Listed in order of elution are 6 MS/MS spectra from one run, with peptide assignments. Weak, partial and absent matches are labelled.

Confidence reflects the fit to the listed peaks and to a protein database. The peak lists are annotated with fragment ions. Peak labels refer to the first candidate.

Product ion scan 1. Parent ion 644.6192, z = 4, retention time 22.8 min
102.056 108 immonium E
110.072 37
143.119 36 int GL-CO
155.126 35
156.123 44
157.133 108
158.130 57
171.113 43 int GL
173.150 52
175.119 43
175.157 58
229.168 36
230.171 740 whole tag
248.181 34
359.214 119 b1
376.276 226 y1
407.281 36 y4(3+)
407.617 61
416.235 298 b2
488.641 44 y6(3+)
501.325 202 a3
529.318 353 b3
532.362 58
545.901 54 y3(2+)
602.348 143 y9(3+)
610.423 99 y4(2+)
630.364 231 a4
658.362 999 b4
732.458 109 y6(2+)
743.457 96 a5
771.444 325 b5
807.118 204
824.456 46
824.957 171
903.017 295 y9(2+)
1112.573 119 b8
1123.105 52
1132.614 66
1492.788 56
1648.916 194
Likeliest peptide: (+229.16)-EGLELPEDEDEK(+229.16)K(+229.16)K(+229.16) (99%)
PTMs: a TMT 6/10/11-plex tag on the N-terminus, a TMT 6/10/11-plex tag on K12, a TMT 6/10/11-plex tag on K13 and a TMT 6/10/11-plex tag on K14 | Elemental formula: C102[13C]16H195N21[15N]4O37 | Theoretical neutral mass: 2574.4564 Da | From protein: Heat shock protein HSP 90-beta (hsp90ab1, O57521) | Location: 538-551 | Protein's organism: Danio rerio | Residues the ladder does not order: P6-D8, E9-D10

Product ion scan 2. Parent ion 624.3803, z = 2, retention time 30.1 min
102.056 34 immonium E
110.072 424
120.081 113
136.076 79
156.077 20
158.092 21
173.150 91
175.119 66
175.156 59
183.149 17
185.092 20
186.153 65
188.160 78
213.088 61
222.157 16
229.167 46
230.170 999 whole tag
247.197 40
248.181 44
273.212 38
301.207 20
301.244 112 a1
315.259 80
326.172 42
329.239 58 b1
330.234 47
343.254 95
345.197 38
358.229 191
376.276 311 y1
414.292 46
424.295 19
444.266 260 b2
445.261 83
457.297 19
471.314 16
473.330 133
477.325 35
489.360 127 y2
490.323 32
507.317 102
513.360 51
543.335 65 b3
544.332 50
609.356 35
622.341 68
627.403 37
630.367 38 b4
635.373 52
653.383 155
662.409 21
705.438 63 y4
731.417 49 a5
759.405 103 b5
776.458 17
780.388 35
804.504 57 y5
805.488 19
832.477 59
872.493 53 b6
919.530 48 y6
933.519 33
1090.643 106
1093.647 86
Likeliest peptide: (+229.16)-VDVSELK(+229.16) (50%); or (+229.16)-VDVSEIK(+229.16) (50%)
Mass alone cannot separate the I and L versions.

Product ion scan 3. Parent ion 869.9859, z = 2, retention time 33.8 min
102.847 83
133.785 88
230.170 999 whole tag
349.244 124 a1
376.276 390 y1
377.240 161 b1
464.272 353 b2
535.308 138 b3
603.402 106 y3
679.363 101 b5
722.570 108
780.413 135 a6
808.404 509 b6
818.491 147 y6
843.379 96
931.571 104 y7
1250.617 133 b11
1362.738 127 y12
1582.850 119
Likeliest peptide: (+229.16)-FSASGELGTGNIK(+229.16) (99%)
PTMs: a TMT 6/10/11-plex tag on the N-terminus and a TMT 6/10/11-plex tag on K13 | Elemental formula: C71[13C]8H129N17[15N]2O24 | Theoretical neutral mass: 1737.9667 Da | From protein: Proliferating cell nuclear antigen (pcna, Q9PTP1) | Location: 169-181 | Protein's organism: Danio rerio | Residues the ladder does not order: S4-G5, G8-G10

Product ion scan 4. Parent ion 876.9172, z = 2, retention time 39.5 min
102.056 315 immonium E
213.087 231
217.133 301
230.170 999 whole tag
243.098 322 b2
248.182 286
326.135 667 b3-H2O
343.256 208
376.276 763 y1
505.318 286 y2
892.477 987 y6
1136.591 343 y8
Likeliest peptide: (+42.01)-AETEGSPFGGC(+57.02)LEK(+229.16) (90%)
PTMs: acetylation on the N-terminus, carbamidomethylation on C11 and a TMT 6/10/11-plex tag on K14 | Elemental formula: C72[13C]4H118N17[15N]O27S | Theoretical neutral mass: 1751.8239 Da | From protein: Proteolipid protein 2 (plp2b, B0S6H4) | Location: 2-15 | Protein's organism: Danio rerio | Residues the ladder does not order: A1-E2, T3-S6, P7-F8, G9-L12

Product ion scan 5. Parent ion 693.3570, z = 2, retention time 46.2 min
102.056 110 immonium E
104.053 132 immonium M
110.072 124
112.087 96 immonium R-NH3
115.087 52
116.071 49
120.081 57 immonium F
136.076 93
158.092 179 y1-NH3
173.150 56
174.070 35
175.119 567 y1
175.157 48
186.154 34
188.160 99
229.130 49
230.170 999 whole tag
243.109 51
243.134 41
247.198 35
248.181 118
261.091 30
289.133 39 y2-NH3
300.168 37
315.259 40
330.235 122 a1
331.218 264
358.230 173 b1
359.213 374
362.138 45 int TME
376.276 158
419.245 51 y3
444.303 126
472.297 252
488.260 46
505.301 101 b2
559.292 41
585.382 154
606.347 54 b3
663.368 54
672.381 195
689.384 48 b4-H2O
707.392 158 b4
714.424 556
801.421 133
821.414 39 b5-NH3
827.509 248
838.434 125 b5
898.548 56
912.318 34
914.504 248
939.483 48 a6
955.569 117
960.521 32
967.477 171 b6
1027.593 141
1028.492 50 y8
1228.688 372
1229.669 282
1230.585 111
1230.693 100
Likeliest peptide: (+229.16)-QFTTMELMR (99%)
PTMs: a TMT 6/10/11-plex tag on the N-terminus | Elemental formula: C57[13C]4H101N14[15N]O17S2 | Theoretical neutral mass: 1384.7046 Da | From protein: 26S proteasome non-ATPase regulatory subunit 12 (psmd12, Q8AW07) | Location: 308-316 | Protein's organism: Danio rerio | Residues the ladder does not order: L7-M8

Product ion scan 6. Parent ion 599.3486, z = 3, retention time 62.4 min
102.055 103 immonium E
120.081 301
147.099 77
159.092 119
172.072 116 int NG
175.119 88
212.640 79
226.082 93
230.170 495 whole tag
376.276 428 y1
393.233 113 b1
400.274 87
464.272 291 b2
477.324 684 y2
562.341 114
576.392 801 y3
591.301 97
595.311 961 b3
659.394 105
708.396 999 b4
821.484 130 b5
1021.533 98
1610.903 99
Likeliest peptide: (+229.16)-YAMLIENGVVTK(+229.16) (99%)
PTMs: a TMT 6/10/11-plex tag on the N-terminus and a TMT 6/10/11-plex tag on K12 | Elemental formula: C76[13C]8H140N16[15N]2O22S | Theoretical neutral mass: 1795.0319 Da | From protein: Peroxiredoxin-5 (prdx5, Q502C8) | Location: 129-140 | Protein's organism: Danio rerio | Residues the ladder does not order: E6-V9

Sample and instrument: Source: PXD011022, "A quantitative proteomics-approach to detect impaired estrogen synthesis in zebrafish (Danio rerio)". The biological source of the sample is Danio rerio. Zebrafish were exposed for 21 days to the aromatase inhibitor fadrozole at 0, 0.1, 1 and 10 µg/L in a fish short-term reproduction assay to link aromatase inhibition with reproductive effects. Liver and gonad proteomes of each sex were quantified by TMT-6plex, with the dose groups and replicates pooled into one multiplexed run per tissue. Recorded for this sample: material: testis; time: 21 days exposure. Cleavage enzyme: trypsin. The spectra were recorded on Q Exactive.